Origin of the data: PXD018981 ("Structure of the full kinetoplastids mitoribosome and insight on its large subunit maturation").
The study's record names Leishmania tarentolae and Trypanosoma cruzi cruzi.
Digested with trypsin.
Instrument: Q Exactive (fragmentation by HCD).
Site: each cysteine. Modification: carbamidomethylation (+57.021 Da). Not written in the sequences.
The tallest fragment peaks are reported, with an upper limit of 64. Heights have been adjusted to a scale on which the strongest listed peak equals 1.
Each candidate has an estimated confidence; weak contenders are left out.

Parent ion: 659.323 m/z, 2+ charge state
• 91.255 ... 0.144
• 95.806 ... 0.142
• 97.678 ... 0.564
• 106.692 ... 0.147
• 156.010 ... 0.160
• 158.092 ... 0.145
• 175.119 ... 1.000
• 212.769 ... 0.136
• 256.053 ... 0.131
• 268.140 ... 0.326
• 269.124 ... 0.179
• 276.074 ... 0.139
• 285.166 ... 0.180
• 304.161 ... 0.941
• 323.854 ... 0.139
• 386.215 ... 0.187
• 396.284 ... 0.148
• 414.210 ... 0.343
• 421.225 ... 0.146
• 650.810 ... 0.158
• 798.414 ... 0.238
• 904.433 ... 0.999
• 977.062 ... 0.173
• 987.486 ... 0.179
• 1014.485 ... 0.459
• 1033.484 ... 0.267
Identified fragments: 175.119 = y(1), 904.433 = y(8), 304.161 = y(2), 1014.485 = b(10), 414.210 = b(4), 268.140 = b(3)-NH3, 1033.484 = y(9), 798.414 = b(8), 386.215 = a(4), 285.166 = b(3), 650.810 = prec-NH3++, 158.092 = y(1)-NH3
Proposed peptide: GAREPSVTSEER [fairly confident, 90%]
Chemical formula: C52H88N18O22
Theoretical neutral mass: 1316.6321 Da
Share of listed intensity explained: 67%
Bond coverage: 5 of 11
Protein: Fungal lipase-type domain-containing protein (LtaPh_3521900, A0A640KYU5)
Residues: 526-537
Species: Leishmania tarentolae
Order not shown by the fragments: G1-R3, P5-T8, S9-E10